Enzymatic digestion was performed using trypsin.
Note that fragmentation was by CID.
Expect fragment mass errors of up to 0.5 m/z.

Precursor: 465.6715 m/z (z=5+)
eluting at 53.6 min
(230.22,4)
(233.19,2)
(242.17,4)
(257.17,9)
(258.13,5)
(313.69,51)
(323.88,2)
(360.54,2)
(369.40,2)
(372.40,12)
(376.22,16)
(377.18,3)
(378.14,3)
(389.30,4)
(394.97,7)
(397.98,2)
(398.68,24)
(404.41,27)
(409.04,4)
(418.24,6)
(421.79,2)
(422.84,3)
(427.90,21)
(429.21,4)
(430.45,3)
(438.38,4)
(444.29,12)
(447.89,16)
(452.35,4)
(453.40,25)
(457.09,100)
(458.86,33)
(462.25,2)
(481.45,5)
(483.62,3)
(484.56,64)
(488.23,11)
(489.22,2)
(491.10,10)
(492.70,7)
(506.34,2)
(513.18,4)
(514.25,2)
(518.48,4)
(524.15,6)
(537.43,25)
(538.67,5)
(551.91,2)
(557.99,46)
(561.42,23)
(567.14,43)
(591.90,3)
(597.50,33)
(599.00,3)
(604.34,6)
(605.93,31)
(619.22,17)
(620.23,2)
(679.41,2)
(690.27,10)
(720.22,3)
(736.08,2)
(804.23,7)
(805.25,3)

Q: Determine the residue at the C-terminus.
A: Lysine (K)

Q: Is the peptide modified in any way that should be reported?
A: Yes, the peptide has a TMT 6/10/11-plex tag on the N-terminus and a TMT 6/10/11-plex tag on K15.

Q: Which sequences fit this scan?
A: [+229.1629]-ERPVFTNHFLVELHK[+229.1629] 0.99

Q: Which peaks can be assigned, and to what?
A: y6++ = 484.56, y3++ = 313.69, y7++ = 557.99, b12+++ = 567.14, b8++ = 605.93, b8+++ = 404.41, b9+++ = 453.40, b7++ = 537.43, y5++ = 427.90, y1 = 376.22, y7+++ = 372.40, b10+++ = 491.10, y2++ = 257.17, y1 13C = 377.18, b9++ = 679.41

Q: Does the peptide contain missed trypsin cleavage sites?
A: None present.

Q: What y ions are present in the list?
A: y1, y2, y3, y5, y6 and y7.

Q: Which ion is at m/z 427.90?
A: m/z 427.90 is labelled y5++, which refers to the last 5 residues (VELHK), charge 2+.

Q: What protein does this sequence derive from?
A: Neuroendocrine convertase 2 (Pcsk2, P21661), residues 25 to 39.